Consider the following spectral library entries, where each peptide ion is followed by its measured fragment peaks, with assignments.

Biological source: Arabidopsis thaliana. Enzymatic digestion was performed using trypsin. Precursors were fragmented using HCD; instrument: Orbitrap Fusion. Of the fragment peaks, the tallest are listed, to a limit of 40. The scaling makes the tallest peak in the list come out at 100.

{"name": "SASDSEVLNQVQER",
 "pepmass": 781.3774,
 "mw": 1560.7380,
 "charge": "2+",
 "ms2": {"887.478": 100,"774.396": 74,"886.478": [70, "y7"],"986.544": 64,"773.391": [61, "y6"],"181.621": 41,"159.076": [39, "b2"],"985.554": [37, "y8"],"1115.595": 32,"1202.622": 32,"383.112": 32,"432.222": [31, "y3"],"175.119": [30, "y1"],"531.292": [30, "y4"],"131.081": [28, "a2"],"883.396": 25,"181.640": 25,"659.353": [21, "y5"],"1114.577": [18, "y9"],"1176.581": 16,"819.387": 16,"304.164": [15, "y2"],"136.076": 14,"655.270": 14,"1201.607": [14, "y10"],"500.193": 14,"869.449": [14, "y7-NH3"],"605.246": 13,"203.066": 13,"679.231": 12,"1317.642": 12,"336.780": 12,"258.107": 12,"344.129": 11,"249.160": 11,"416.016": 11,"417.513": 11,"345.174": 10,"296.968": 10,"168.399": 9}}
Confidence: confident, 99%

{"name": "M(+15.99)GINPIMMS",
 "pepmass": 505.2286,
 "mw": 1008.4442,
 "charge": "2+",
 "ms2": {"104.053": [100, "M immonium"],"86.096": [80, "L/I immonium"],"201.123": 54,"432.192": [51, "b4"],"237.090": [36, "y2"],"642.331": [32, "b6"],"307.670": 31,"173.129": 31,"529.245": [21, "b5"],"136.076": 21,"773.370": [19, "b7"],"106.050": [19, "y1"],"318.149": [19, "b3"],"263.087": [15, "internal-MM"],"235.093": [14, "internal-MM-CO"],"181.632": 12,"664.314": 12,"129.102": 12,"120.080": 12,"219.078": [11, "y2-H2O"],"625.304": [11, "b6-NH3"],"325.187": [11, "internal-INP"],"600.314": 11,"187.090": 11,"882.472": 11,"709.369": [10, "b7-CH4SO"],"205.065": [10, "b2"],"183.149": [10, "internal-PI-CO"],"211.145": [9, "internal-PI"],"159.091": 9,"147.113": 9,"512.218": [9, "b5-NH3"],"130.086": 8,"643.352": 8,"614.333": [8, "a6"],"585.830": 8,"563.230": 8,"258.157": 7,"334.729": 7,"84.081": 7}}
Confidence: confident, 99%

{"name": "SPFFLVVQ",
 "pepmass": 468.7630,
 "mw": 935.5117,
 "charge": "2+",
 "ms2": {"147.076": [100, "y1"],"130.050": [84, "y1-NH3"],"592.314": [28, "b5"],"263.106": 26,"392.197": [24, "internal-PFF"],"84.044": [21, "Q-NH3 immonium"],"245.128": [19, "internal-PF"],"479.230": [19, "b4"],"332.161": [19, "b3"],"246.145": [17, "y2"],"187.144": 16,"120.081": [15, "F immonium"],"505.281": [12, "internal-PFFL"],"451.235": [12, "a4"],"691.384": [12, "b6"],"564.318": [11, "a5"],"181.627": 9,"217.134": [9, "internal-PF-CO"],"574.305": [9, "b5-H2O"],"101.071": [8, "Q immonium"],"215.139": 7,"314.150": [7, "b3-H2O"],"533.276": 7,"477.287": 6,"86.096": [6, "L/I immonium"],"295.143": [6, "internal-FF"],"247.145": 6,"646.360": 6,"673.372": [6, "b6-H2O"],"185.092": [5, "b2"],"261.160": [5, "internal-FL"],"444.193": 5,"199.108": 5,"157.096": [5, "a2"],"604.350": [4, "internal-PFFLV"],"416.199": 4,"166.053": 4,"233.165": [4, "internal-FL-CO"],"262.155": 3,"376.192": 3}}
Confidence: confident, 99%

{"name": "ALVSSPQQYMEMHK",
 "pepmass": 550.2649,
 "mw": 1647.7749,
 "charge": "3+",
 "ms2": {"596.267": [100, "y9^2"],"403.176": 91,"157.133": [78, "a2"],"185.128": [43, "b2"],"838.355": [26, "y6"],"639.784": [24, "y10^2"],"966.412": [23, "y7"],"1191.523": [20, "y9"],"226.119": [20, "internal-PQ"],"675.296": [15, "y5"],"578.751": 14,"542.768": 12,"415.213": [12, "y3"],"522.249": 11,"284.173": [11, "y2"],"949.393": [11, "y7-NH3"],"587.757": [10, "y9-NH3^2"],"354.178": [10, "internal-PQQ"],"1094.464": [10, "y8"],"630.780": [9, "y10-H2O^2"],"1077.440": [9, "y8-NH3"],"683.297": [9, "y11^2"],"539.228": [9, "y8-NH3^2"],"181.628": 8,"544.255": [8, "y4"],"110.071": [8, "H immonium"],"147.113": [7, "y1"],"136.076": [7, "Y immonium"],"587.258": [7, "y9-H2O^2"],"493.768": 7,"185.165": 7,"295.141": 6,"948.403": [6, "y7-H2O"],"256.129": 5,"733.331": 5,"538.736": [5, "y8-H2O^2"],"1365.591": 4,"187.108": [4, "internal-VS"],"331.193": 4,"115.086": 4}}
Confidence: confident, 99%

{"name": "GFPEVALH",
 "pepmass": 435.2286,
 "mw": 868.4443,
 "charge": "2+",
 "ms2": {"156.077": [100, "y1"],"177.102": [99, "a2"],"120.081": [79, "F immonium"],"333.184": [74, "y6^2"],"227.103": [42, "internal-PE"],"439.265": [39, "y4"],"397.208": [38, "internal-PEVA"],"110.071": [29, "H immonium"],"199.108": [29, "internal-PE-CO"],"568.306": [28, "y5"],"269.161": [27, "y2"],"326.171": [23, "internal-PEV"],"340.197": [21, "y3"],"482.296": 17,"665.358": [16, "y6"],"86.096": [16, "L/I immonium"],"550.296": [13, "y5-H2O"],"181.626": 12,"510.289": [11, "internal-PEVAL"],"300.156": [10, "internal-EVA"],"488.316": 7,"205.097": [6, "b2"],"369.214": 6,"202.107": 5,"324.178": [4, "y6-H2O^2"],"335.230": 4,"378.662": 4,"411.222": 4,"251.150": [4, "y2-H2O"],"156.092": 4,"183.149": 4,"123.117": 3,"282.145": [3, "internal-EVA-H2O"],"298.140": 3,"601.403": 3,"211.145": 3,"229.120": [3, "internal-EV"],"326.133": 3,"110.064": 3,"171.113": [3, "internal-VA"]}}
Confidence: confident, 99%

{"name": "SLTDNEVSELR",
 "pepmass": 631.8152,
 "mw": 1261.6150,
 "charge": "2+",
 "ms2": {"173.128": [100, "a2"],"1063.507": 76,"962.461": 41,"504.278": [39, "y4"],"847.433": 36,"201.123": [35, "b2"],"603.346": [32, "y5"],"288.203": [20, "y2"],"846.432": [20, "y7"],"175.119": [18, "y1"],"1062.507": [16, "y9"],"733.392": 14,"732.388": [13, "y6"],"961.456": [12, "y8"],"623.311": 11,"217.082": [10, "internal-TD"],"771.305": 9,"789.314": 8,"1045.494": 7,"186.087": 7,"945.435": 6,"615.322": 6,"302.171": [5, "b3"],"514.216": [5, "b5-NH3"],"244.093": [5, "internal-NE"],"460.171": [5, "internal-TDNE"],"158.092": [5, "y1-NH3"],"189.086": [5, "internal-TD-CO"],"944.435": [5, "y8-NH3"],"331.125": [4, "internal-TDN"],"417.247": [4, "y3"],"688.272": 4,"770.307": 4,"191.102": 4,"181.626": 4,"523.251": 4,"358.145": 4,"496.209": 4,"788.309": 4,"883.384": 4}}
Confidence: confident, 99%